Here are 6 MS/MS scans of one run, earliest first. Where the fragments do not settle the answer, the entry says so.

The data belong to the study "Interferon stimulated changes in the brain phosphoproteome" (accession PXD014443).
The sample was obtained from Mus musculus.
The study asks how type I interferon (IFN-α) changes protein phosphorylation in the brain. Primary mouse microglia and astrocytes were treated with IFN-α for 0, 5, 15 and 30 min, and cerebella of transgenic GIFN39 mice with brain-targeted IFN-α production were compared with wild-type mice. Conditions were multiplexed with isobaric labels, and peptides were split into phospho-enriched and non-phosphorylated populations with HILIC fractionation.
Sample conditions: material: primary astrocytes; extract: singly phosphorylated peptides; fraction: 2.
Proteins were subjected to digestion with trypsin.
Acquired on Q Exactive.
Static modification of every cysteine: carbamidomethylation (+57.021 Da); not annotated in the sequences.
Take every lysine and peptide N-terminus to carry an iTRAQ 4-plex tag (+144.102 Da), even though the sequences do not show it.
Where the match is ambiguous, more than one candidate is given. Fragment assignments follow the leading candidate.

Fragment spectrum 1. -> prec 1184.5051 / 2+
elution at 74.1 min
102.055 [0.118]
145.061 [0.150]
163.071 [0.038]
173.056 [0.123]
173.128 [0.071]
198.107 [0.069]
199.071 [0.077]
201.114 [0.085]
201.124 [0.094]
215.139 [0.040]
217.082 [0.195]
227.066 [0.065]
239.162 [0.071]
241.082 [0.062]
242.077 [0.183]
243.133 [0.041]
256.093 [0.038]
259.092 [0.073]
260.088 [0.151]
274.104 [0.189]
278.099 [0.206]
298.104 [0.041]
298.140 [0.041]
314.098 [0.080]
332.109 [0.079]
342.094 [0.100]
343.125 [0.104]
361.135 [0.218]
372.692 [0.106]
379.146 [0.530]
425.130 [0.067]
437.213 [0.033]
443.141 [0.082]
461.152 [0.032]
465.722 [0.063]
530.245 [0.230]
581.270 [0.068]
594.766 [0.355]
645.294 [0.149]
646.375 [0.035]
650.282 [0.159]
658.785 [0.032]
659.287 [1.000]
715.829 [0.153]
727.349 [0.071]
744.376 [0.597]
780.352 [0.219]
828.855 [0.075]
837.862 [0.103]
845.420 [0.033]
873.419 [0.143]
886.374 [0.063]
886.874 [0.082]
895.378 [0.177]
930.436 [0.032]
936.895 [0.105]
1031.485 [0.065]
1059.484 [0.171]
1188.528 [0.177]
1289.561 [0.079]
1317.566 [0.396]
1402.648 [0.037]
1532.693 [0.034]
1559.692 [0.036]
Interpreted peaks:
163.071,y(2)
278.099,y(3)
379.146,y(4)
744.376,b(6)
873.419,b(7)
930.436,b(8)
1059.484,b(9)
1188.528,b(10)
594.766,b(10)++
1317.566,b(11)
659.287,b(11)++
715.829,b(12)++
1559.692,b(13)
780.352,b(13)++
837.862,b(14)++
895.378,b(15)++
145.061,y(2)-H2O
260.088,y(3)-H2O
361.135,y(4)-H2O
727.349,b(6)-NH3
650.282,b(11)-H2O++
828.855,b(14)-H2O++
886.374,b(15)-H2O++
936.895,b(16)-H2O++
845.420,a(7)
1031.485,a(9)
173.056,internal-N(deam)G
173.128,internal-TV-CO
199.071,internal-DT-H2O
201.124,internal-TV
215.139,internal-EI-CO
217.082,internal-DT
241.082,internal-EE-H2O
243.133,internal-EI
256.093,internal-TN(deam)G-H2O
259.092,internal-EE
274.104,internal-TN(deam)G
314.098,internal-SDE-H2O
332.109,internal-SDE
461.152,internal-EDDT
102.055,imm. E
886.874,b(15)-H2O++ isotope
Plausible peptides:
- RSGPSDEGEEEIEDDTVTN(deam)GS (prob. 0.98)
Precursor error: +0.0 ppm; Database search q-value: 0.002; From protein: U2 small nuclear ribonucleoprotein A' (Snrpa1, P57784)

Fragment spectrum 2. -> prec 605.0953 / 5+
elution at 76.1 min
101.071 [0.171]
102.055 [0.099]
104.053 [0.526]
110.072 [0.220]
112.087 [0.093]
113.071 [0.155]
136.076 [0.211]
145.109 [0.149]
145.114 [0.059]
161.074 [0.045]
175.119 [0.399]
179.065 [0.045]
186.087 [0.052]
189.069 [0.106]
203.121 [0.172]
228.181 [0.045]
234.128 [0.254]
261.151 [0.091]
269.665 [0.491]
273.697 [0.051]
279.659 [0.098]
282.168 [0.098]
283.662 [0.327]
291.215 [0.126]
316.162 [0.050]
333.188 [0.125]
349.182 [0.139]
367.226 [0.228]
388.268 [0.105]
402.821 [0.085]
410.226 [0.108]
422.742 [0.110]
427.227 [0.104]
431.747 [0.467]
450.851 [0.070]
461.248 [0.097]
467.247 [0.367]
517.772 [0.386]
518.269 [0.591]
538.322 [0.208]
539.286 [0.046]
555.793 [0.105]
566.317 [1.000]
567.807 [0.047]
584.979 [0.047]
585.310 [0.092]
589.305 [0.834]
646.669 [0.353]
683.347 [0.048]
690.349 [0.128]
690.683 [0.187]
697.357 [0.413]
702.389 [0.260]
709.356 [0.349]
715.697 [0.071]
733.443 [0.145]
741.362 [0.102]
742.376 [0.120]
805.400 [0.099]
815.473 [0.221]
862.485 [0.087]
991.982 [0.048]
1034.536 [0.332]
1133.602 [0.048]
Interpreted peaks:
175.119,y(1)
733.443,y(5)
367.226,y(5)++
862.485,y(6)
431.747,y(6)++
1034.536,y(8)
517.772,y(8)++
1133.602,y(9)
282.168,b(1)
410.226,b(2)
467.247,b(3)
234.128,b(3)++
566.317,b(4)
283.662,b(4)++
697.357,b(5)
349.182,b(5)++
427.227,b(7)++
422.742,y(6)-H2O++
683.347,y(11)-H3PO4++
538.322,a(4)
161.074,internal-GM-CO
186.087,internal-QG
189.069,internal-GM
101.071,imm. Q
102.055,imm. E
104.053,imm. M
110.072,imm. H
112.087,imm. R-NH3
136.076,imm. Y
145.109,whole tag
518.269,y(8)++ isotope
Plausible peptides:
- HQGVMVGMGQKDS(ph)YVGDEAQSKR via the M+2 peak (prob. 0.75)
- HQGVMVGMGQKDSY(ph)VGDEAQSKR via the M+2 peak (prob. 0.15)
- HQGVMVGMGQ(deam)KDS(ph)YVGDEAQSKR via the M+1 peak (prob. 0.05)

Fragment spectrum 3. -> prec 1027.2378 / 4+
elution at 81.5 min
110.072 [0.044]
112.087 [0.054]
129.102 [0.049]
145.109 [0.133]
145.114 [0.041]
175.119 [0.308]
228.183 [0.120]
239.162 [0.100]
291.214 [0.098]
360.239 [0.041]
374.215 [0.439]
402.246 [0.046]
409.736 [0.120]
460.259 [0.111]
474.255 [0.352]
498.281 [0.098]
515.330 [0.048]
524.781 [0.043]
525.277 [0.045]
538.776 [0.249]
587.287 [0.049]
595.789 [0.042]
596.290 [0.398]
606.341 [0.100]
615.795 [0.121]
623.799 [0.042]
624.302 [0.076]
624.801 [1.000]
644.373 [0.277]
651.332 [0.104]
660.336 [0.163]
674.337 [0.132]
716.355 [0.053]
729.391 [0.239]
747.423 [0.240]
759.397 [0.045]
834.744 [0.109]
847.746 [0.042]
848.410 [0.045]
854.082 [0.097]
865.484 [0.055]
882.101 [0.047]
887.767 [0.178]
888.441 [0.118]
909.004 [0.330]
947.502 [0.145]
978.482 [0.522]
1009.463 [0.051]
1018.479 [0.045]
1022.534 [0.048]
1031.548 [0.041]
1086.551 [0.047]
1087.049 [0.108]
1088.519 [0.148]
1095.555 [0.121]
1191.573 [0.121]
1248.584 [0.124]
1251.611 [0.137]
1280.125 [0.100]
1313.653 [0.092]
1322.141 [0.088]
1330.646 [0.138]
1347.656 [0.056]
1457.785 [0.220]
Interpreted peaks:
175.119,y(1)
402.246,y(3)
515.330,y(4)
644.373,y(5)
759.397,y(6)
888.441,y(7)
1088.519,y(9)
729.391,y(11)++
865.484,y(12)++
909.004,y(13)++
606.341,y(13)+++
1095.555,y(16)++
747.423,b(4)
374.215,b(4)++
409.736,b(5)++
947.502,b(6)
474.255,b(6)++
538.776,b(7)++
1191.573,b(8)
596.290,b(8)++
1248.584,b(9)
624.801,b(9)++
1347.656,b(10)
674.337,b(10)++
1022.534,y(15)-NH3++
1086.551,y(16)-H2O++
1087.049,y(16)-NH3++
1251.611,y(19)-H3PO4++
1280.125,y(20)-H3PO4++
587.287,b(8)-H2O++
615.795,b(9)-H2O++
1330.646,b(10)-NH3
360.239,internal-KS
112.087,imm. R-NH3
145.109,whole tag
Plausible peptides:
- QKSDAEEDGVTGS(ph)QDEEDSKPKAEEDEILNR via the M+1 peak (prob. 0.90)
From protein: Calnexin (Canx, P35564)

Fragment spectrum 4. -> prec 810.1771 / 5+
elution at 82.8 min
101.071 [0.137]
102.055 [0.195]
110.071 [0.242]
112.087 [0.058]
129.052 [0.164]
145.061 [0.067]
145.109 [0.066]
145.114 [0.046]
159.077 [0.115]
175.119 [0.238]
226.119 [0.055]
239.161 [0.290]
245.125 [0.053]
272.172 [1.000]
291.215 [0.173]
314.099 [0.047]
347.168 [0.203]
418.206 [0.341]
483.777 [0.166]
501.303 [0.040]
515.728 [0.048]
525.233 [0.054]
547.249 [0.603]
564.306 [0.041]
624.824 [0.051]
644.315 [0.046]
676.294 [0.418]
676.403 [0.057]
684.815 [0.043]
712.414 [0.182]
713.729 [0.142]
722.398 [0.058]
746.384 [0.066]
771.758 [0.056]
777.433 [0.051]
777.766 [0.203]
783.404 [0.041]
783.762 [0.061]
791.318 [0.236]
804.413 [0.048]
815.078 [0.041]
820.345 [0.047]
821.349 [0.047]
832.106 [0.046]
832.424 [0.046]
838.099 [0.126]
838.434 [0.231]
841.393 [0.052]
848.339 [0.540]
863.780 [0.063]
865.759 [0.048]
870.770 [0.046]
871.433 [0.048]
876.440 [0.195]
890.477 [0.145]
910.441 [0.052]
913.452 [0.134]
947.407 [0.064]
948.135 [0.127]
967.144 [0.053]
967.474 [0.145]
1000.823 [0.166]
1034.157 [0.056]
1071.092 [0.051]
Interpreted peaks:
175.119,y(1)
272.172,y(2)
746.384,y(16)+++
870.770,y(19)+++
347.168,b(2)
418.206,b(3)
547.249,b(4)
676.294,b(5)
791.318,b(6)
848.339,b(7)
947.407,b(8)
483.777,y(8)-H3PO4++
890.477,y(14)-H3PO4++
820.345,a(7)
145.061,internal-GS
159.077,internal-TG
101.071,imm. Q
102.055,imm. E
112.087,imm. R-NH3
145.109,whole tag
821.349,a(7) isotope
Plausible peptides:
- SDAEEDGVTGSQDEEDSKPKAEEDEILNRS(ph)PR via the M+2 peak (prob. 0.90)
From protein: Calnexin (Canx, P35564)

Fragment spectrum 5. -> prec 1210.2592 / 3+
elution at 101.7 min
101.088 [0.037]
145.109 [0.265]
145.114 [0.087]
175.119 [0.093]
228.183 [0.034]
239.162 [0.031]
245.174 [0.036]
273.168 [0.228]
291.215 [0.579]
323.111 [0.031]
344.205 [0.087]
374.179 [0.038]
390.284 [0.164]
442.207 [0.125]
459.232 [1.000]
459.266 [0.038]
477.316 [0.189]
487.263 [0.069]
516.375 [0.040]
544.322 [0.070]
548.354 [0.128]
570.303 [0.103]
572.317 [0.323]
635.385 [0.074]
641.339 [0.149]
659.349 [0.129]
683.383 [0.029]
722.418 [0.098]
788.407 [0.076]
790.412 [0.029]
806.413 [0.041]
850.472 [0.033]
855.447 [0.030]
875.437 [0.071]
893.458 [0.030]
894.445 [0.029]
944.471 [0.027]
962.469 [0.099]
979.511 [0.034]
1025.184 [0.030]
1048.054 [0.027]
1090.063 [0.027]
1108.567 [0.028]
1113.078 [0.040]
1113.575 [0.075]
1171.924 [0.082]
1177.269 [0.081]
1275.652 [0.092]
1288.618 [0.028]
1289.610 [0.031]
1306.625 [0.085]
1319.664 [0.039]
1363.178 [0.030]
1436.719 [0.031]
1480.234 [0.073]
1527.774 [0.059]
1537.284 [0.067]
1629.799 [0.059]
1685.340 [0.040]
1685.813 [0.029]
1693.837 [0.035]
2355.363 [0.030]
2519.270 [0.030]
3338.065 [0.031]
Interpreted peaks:
291.215,y(1)
390.284,y(2)
477.316,y(3)
239.162,y(3)++
548.354,y(4)
635.385,y(5)
722.418,y(6)
850.472,y(7)
979.511,y(8)
1108.567,y(9)
273.168,b(1)
344.205,b(2)
459.232,b(3)
572.317,b(4)
659.349,b(5)
806.413,b(6)
893.458,b(7)
1306.625,y(11)-H2O
790.412,y(12)-NH3++
1048.054,y(15)-H2O++
1113.575,y(16)-H2O++
1319.664,y(20)-H3PO4++
1363.178,y(21)-H3PO4++
1436.719,y(22)-H3PO4++
1480.234,y(23)-H3PO4++
1629.799,y(26)-H3PO4++
442.207,b(3)-NH3
641.339,b(5)-H2O
788.407,b(6)-H2O
875.437,b(7)-H2O
962.469,b(8)-H3PO4
245.174,a(1)
544.322,a(4)
145.109,whole tag
Plausible peptides:
- QADLSFSS(ph)PVEMKN(deam)EKSEEEQSSASVK (prob. 0.75)
- QADLSFSSPVEMKNEKS(ph)EEEQSSASVK via the M+1 peak (prob. 0.15)
From protein: Heterogeneous nuclear ribonucleoproteins C1/C2 (Hnrnpc, Q9Z204)

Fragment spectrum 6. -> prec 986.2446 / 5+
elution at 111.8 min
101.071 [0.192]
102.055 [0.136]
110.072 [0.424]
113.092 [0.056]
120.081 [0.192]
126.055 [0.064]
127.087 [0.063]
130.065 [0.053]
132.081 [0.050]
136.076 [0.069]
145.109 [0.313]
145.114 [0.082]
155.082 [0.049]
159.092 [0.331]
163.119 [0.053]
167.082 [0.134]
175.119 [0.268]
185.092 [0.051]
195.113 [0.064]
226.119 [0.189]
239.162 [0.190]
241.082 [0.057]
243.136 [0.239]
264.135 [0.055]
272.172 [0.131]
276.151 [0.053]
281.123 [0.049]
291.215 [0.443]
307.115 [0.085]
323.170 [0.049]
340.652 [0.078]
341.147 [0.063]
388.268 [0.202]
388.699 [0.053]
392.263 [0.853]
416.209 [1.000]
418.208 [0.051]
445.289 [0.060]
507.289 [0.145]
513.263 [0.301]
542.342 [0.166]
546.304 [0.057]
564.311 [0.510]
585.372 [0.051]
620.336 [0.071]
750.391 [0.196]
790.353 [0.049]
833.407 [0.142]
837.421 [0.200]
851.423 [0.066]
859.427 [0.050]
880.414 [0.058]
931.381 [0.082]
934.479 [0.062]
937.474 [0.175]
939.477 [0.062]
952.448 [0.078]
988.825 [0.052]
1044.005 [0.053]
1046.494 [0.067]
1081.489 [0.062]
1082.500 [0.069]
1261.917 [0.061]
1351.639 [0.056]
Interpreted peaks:
291.215,y(1)
392.263,y(2)
507.289,y(3)
564.311,y(4)
750.391,y(5)
837.421,y(6)
952.448,y(7)
1081.489,y(8)
880.414,y(20)+++
276.151,b(1)
546.304,y(4)-H2O
416.209,b(3)-H3PO4
513.263,b(4)-H3PO4
851.423,b(8)-H3PO4
931.381,b(8)-H2O
127.087,internal-GP-CO
155.082,internal-GP
167.082,internal-PS-H2O
185.092,internal-PS
195.113,internal-PP
226.119,internal-PQ
341.147,internal-PQD
101.071,imm. Q
102.055,imm. E
110.072,imm. H
120.081,imm. F
159.092,imm. W
145.109,whole tag
1082.500,y(8) isotope
Plausible peptides:
- MAS(ph)PPPSGPPSAAHTPFHQS(ph)PVEEKSEPQDFQEDSWGDTK via the M+2 peak (prob. 0.40)
- MAS(ph)PPPSGPPSAAHT(ph)PFHQSPVEEKSEPQDFQEDSWGDTK via the M+2 peak (prob. 0.25)
- MAS(ph)PPPSGPPSAAHTPFHQSPVEEKS(ph)EPQDFQEDSWGDTK via the M+2 peak (prob. 0.10)
- MAS(ph)PPPSGPPS(ph)AAHTPFHQSPVEEKSEPQDFQEDSWGDTK via the M+2 peak (prob. 0.10)
- none of these (prob. 0.15)
The fragments leave the site open.
From protein: Microtubule-associated protein 1A (Map1a, Q9QYR6)